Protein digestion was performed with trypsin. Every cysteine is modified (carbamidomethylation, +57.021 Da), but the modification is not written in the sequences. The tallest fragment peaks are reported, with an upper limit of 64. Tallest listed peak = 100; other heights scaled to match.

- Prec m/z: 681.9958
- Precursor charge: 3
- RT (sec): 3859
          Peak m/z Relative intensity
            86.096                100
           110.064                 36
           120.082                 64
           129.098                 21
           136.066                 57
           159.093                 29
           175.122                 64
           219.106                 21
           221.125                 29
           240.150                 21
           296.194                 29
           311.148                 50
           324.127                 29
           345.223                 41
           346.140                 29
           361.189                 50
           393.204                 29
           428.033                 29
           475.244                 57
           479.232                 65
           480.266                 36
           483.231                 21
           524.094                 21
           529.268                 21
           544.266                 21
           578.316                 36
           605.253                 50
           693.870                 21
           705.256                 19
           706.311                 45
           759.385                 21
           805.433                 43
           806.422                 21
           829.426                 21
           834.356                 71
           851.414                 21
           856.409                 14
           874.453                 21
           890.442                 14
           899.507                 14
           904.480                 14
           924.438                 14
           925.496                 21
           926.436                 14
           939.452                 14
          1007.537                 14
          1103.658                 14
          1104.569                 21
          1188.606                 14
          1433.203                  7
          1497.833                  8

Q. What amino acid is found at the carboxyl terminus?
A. Arginine, i.e. R.

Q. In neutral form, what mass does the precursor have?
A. Subtract 1.00728 from the m/z and multiply the result by 3: 2042.966 Da.

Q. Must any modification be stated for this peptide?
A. Yep: oxidation on M4.

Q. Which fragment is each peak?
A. 175.122 = y1 +R, 361.189 = y3 +AD, 605.253 = y5 +ED, 706.311 = y6 +T, 834.356 = y8 +GA, 219.106 = b2 +AF, 479.232 = b4 +IM[Oxidation], 578.316 = b5 +V, 806.422 = b7 +LD, 86.096 = imm L/I, 120.082 = imm F

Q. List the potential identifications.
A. AFIM[Oxidation]VLDSFGIGATEDADR (confident)